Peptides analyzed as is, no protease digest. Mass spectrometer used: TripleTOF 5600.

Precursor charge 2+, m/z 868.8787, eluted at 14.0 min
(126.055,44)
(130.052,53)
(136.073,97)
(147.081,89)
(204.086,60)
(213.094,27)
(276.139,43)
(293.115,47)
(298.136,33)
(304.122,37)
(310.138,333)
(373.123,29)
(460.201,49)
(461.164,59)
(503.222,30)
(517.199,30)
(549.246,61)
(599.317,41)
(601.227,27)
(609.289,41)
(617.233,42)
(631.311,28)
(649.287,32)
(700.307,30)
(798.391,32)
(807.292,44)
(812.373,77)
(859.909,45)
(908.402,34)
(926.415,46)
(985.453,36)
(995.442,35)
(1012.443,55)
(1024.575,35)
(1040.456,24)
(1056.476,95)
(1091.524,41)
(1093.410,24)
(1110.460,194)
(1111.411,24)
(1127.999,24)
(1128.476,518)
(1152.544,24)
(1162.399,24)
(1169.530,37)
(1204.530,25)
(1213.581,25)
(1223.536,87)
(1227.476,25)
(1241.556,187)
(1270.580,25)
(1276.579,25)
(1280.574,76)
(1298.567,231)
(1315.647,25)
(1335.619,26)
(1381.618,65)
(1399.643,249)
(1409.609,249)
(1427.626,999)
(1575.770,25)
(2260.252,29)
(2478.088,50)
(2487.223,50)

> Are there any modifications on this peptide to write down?
No, nothing to report.

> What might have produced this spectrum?
EEYARYNSDLGEYQ
Match confidence: 99%

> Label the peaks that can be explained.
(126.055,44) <n/a>
(130.052,53) <y1-NH3>
(136.073,97) <imm(Y)>
(147.081,89) <y1>
(204.086,60) <n/a>
(213.094,27) <n/a>
(276.139,43) <n/a>
(293.115,47) <y2-NH3>
(298.136,33) <n/a>
(304.122,37) <n/a>
(310.138,333) <y2>
(373.123,29) <n/a>
(460.201,49) <n/a>
(461.164,59) <n/a>
(503.222,30) <n/a>
(517.199,30) <n/a>
(549.246,61) <n/a>
(599.317,41) <n/a>
(601.227,27) <n/a>
(609.289,41) <y5>
(617.233,42) <n/a>
(631.311,28) <b5-H2O>
(649.287,32) <b5>
(700.307,30) <n/a>
(798.391,32) <n/a>
(807.292,44) <n/a>
(812.373,77) <b6>
(859.909,45) <precursor-H2O++>
(908.402,34) <b7-H2O>
(926.415,46) <b7>
(985.453,36) <n/a>
(995.442,35) <b8-H2O>
(1012.443,55) <n/a>
(1024.575,35) <n/a>
(1040.456,24) <n/a>
(1056.476,95) <n/a>
(1091.524,41) <n/a>
(1093.410,24) <n/a>
(1110.460,194) <b9-H2O>
(1111.411,24) <b9-NH3>
(1127.999,24) <n/a>
(1128.476,518) <b9>
(1152.544,24) <n/a>
(1162.399,24) <n/a>
(1169.530,37) <n/a>
(1204.530,25) <n/a>
(1213.581,25) <n/a>
(1223.536,87) <b10-H2O>
(1227.476,25) <n/a>
(1241.556,187) <b10>
(1270.580,25) <a11>
(1276.579,25) <n/a>
(1280.574,76) <b11-H2O>
(1298.567,231) <b11>
(1315.647,25) <y11>
(1335.619,26) <n/a>
(1381.618,65) <n/a>
(1399.643,249) <a12>
(1409.609,249) <b12-H2O>
(1427.626,999) <b12>
(1575.770,25) <n/a>
(2260.252,29) <n/a>
(2478.088,50) <n/a>
(2487.223,50) <n/a>